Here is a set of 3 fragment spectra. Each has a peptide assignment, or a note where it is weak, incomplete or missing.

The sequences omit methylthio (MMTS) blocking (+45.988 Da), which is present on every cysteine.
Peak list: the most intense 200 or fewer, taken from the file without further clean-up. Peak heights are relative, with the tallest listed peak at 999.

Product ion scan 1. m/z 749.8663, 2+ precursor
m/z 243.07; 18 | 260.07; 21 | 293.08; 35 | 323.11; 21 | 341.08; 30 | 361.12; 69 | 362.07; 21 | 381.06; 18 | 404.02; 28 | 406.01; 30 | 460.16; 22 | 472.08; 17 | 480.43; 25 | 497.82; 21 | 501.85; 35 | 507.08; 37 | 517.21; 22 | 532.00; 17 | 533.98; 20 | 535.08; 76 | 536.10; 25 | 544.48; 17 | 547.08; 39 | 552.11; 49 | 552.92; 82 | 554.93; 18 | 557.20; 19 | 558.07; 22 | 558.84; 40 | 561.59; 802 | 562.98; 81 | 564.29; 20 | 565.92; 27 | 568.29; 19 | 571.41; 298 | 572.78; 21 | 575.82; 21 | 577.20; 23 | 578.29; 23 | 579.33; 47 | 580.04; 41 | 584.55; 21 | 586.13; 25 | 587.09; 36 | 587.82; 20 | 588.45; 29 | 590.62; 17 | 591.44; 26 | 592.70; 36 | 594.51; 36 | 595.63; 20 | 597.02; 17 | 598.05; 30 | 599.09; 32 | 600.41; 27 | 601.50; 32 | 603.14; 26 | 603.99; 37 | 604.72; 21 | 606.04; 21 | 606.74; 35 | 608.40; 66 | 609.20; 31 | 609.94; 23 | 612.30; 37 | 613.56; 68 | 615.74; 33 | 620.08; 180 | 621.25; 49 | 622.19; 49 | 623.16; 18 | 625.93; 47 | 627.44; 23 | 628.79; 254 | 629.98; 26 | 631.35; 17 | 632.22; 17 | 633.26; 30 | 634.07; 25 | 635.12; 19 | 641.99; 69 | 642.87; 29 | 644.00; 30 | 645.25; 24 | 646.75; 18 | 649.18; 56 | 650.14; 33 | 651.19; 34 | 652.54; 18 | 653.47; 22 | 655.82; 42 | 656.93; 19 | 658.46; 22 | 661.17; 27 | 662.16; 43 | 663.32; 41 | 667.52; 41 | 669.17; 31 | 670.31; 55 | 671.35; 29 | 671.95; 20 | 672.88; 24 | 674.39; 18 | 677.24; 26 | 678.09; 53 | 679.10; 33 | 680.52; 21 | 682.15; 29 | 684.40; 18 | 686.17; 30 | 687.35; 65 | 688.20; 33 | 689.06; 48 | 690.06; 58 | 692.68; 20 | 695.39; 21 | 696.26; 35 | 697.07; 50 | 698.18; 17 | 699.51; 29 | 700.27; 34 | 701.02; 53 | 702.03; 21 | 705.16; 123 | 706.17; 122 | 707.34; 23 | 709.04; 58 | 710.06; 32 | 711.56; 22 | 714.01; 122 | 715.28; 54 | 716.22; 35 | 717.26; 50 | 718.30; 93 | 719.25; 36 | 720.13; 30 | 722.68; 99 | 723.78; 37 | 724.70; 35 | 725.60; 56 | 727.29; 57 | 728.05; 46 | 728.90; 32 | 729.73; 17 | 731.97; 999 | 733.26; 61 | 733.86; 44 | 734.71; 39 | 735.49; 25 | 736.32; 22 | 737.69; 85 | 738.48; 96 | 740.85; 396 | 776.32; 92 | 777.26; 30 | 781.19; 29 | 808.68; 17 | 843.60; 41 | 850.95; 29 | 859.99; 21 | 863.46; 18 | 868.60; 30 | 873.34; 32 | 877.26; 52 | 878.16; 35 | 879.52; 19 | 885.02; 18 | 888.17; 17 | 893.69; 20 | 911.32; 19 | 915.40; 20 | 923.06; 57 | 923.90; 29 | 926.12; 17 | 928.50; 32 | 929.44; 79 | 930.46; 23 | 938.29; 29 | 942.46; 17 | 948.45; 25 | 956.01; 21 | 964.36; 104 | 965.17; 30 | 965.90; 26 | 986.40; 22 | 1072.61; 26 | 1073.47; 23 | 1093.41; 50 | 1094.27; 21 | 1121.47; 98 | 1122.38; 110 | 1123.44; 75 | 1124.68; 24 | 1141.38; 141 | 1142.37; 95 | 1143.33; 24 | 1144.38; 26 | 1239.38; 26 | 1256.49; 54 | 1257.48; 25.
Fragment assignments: 740.85 (precursor-H2O 2+); 628.79 (y11 2+); 705.16 (b6-H2O); 964.36 (y9); 1121.47 (b10-NH3); 776.32 (y7); 535.08 (b4); 361.12 (y3); 1256.49 (y11); 1093.41 (y10); 622.19 (b5); 965.17 (y9 M+1); 406.01 (b3); 777.26 (y7 M+1); 536.10 (b4 M+1); 1257.48 (y11 M+1); 460.16 (y4); 1094.27 (y10 M+1); 362.07 (y3 M+1); 260.07 (y2); 623.16 (b5 M+1)
Top hit: LEYESTNN[+0.9840]SVTLK [0.80] or LEYESTN[+0.9840]NSVTLK [0.15]
Too few site-determining ions to place the modification firmly.
Protein match: CUB domain-containing protein (clec-54, Q19226)
Precursor neutral mass: 1497.718 Da

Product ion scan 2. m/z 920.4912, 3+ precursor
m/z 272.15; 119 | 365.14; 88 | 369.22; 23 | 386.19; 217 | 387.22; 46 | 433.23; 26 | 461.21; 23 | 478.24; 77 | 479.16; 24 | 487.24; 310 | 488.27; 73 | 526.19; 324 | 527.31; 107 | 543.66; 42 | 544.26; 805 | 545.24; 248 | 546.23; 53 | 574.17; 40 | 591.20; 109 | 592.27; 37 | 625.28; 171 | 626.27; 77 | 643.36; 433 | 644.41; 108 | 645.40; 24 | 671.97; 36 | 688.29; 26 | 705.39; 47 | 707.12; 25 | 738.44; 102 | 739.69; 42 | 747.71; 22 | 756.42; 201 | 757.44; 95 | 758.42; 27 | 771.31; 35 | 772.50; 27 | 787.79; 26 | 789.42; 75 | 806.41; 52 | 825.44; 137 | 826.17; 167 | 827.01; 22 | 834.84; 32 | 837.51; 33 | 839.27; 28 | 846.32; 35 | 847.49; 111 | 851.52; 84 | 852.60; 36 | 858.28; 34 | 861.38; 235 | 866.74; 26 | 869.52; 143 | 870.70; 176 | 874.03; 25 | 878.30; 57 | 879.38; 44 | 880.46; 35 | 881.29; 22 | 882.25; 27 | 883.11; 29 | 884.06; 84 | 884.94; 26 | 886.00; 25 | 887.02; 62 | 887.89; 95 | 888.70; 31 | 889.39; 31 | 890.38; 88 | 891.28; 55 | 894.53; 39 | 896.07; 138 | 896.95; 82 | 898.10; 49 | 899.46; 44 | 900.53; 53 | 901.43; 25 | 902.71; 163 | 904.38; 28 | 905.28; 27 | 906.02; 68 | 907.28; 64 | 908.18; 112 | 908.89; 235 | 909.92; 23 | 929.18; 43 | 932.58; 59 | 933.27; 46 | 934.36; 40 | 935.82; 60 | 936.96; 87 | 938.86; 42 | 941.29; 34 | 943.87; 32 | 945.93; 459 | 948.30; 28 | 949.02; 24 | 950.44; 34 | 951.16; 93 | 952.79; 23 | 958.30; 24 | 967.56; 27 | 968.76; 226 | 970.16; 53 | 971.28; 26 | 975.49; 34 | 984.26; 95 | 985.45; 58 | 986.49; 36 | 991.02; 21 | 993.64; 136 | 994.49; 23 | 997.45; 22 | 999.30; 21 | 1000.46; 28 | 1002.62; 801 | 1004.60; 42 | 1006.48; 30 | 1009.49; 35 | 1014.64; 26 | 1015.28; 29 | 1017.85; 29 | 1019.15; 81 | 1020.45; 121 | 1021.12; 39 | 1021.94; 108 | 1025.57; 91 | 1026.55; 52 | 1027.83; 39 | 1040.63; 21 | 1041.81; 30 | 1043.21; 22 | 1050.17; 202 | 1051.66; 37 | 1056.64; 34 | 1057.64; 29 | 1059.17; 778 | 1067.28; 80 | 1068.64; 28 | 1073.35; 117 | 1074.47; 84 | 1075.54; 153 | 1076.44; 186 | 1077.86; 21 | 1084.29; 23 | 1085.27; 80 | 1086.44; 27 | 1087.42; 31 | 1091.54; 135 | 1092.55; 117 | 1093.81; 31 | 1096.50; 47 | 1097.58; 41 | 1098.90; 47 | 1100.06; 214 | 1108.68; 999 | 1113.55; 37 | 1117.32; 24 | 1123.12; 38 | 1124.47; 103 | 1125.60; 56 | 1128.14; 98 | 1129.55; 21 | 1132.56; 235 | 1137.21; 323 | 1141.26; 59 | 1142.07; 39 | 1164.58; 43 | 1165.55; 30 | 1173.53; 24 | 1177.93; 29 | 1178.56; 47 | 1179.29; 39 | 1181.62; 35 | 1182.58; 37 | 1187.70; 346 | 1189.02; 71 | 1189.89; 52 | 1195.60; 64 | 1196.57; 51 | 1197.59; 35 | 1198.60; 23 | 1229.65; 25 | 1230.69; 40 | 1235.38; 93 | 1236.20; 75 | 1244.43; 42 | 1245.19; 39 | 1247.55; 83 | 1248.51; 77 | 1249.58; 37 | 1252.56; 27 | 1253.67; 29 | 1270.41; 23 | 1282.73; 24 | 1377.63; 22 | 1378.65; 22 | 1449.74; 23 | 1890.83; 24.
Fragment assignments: none
Top hit: not identified
Precursor neutral mass: 2758.452 Da

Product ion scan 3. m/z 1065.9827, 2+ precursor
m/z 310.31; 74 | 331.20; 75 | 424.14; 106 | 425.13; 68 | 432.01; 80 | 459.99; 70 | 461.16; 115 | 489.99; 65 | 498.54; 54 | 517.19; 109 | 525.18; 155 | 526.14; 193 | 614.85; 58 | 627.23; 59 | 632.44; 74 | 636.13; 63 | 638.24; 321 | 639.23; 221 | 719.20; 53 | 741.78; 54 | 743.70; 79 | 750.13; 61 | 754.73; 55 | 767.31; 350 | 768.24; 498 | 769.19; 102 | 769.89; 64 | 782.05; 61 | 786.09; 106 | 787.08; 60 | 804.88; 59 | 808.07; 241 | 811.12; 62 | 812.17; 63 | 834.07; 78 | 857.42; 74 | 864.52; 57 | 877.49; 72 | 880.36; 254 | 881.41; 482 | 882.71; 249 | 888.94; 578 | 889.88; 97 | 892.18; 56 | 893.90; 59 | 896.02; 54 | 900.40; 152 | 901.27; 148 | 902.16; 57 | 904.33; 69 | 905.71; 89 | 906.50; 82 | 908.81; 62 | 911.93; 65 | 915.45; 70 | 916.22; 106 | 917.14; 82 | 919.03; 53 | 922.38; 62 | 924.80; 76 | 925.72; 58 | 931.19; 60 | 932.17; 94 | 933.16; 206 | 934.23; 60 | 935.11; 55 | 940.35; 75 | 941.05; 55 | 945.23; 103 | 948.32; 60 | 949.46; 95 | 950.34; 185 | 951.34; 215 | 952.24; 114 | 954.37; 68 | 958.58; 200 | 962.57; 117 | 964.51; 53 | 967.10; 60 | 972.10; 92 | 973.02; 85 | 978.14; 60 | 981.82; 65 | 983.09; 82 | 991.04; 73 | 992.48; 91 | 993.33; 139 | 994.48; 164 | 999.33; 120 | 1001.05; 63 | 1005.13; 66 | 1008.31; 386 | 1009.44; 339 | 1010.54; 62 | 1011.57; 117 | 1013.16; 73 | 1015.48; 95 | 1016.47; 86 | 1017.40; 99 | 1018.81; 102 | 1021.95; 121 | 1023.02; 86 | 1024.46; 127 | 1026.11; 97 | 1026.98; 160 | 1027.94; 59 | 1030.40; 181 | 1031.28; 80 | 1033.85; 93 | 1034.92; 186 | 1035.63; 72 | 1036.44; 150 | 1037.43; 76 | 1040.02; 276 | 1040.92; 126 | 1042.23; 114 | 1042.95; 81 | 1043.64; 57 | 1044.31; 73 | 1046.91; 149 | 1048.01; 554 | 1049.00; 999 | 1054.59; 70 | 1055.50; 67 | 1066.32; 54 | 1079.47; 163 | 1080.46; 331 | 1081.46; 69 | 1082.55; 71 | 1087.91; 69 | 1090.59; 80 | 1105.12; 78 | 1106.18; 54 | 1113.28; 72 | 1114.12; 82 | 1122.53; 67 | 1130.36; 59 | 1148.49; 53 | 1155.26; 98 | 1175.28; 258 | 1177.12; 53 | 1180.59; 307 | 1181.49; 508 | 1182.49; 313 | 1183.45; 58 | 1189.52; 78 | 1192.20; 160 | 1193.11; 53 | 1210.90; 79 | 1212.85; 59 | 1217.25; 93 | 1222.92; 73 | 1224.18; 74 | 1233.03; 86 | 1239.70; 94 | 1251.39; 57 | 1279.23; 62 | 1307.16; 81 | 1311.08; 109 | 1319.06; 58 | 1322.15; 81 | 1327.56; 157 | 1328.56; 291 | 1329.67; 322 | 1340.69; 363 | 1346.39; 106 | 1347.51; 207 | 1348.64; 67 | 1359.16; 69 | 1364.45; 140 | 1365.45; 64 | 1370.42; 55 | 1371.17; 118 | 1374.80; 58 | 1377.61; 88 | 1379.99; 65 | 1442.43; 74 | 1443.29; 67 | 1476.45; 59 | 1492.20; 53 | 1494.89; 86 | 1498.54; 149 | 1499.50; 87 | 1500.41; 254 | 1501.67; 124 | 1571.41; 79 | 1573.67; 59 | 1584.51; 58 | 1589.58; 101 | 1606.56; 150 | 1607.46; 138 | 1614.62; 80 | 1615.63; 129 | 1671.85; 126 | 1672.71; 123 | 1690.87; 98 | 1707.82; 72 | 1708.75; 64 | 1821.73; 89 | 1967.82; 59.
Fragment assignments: 1181.49 (y10); 767.31 (y6); 1009.44 (y8); 1080.46 (y9); 638.24 (y5); 1182.49 (y10 M+1); 1328.56 (y11); 880.36 (y7); 808.07 (y14 2+); 1347.51 (b13-NH3); 933.16 (b9-NH3); 958.58 (y17 2+); 950.34 (b9); 525.18 (y4); 1606.56 (b15); 1364.45 (b13); 1607.46 (b15 M+1); 517.19 (b5); 786.09 (b8-NH3); 424.14 (y3); 1346.39 (b13-H2O); 1589.58 (b15-NH3); 1015.48 (y18 2+); 932.17 (b9-H2O); 1821.73 (b17); 1614.62 (y14); 432.01 (a4); 459.99 (b4); 1081.46 (y9 M+1); 1348.64 (b13-NH3 M+1); 1365.45 (b13 M+1); 1010.54 (y8 M+1); 787.08 (b8-NH3 M+1); 934.23 (b9-NH3 M+1); 1476.45 (b14-NH3); 1251.39 (b12)
Top hit: TNDEGN[+0.9840]GNFTAQ[+0.9840]LELTNYK [0.80] or TNDEGNGN[+0.9840]FTAQ[+0.9840]LELTNYK [0.05]
Too few site-determining ions to place the modification firmly.
Protein match: Disorganized muscle protein 1 (dim-1, Q18066)
Precursor neutral mass: 2129.951 Da

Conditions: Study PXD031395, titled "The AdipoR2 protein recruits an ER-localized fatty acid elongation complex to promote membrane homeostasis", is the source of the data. The study covers Caenorhabditis elegans and Homo sapiens. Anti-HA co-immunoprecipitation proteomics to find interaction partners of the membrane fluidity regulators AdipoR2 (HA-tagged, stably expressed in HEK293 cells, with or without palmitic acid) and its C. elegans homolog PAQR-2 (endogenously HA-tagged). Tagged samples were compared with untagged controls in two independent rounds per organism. Anti-HA immunoprecipitation, glycine elution; FASP (worms) or S-Trap (HEK293) trypsin digestion, C18 desalting; nanoLC C18 reversed-phase, data-dependent acquisition on Q Exactive HF (HCD) or Orbitrap Fusion (CID, ion trap); Proteome Discoverer/Mascot search. The protein sample was treated with trypsin for digestion. The method of fragmentation was CID. The fragment scans are low resolution (about ±0.5 m/z).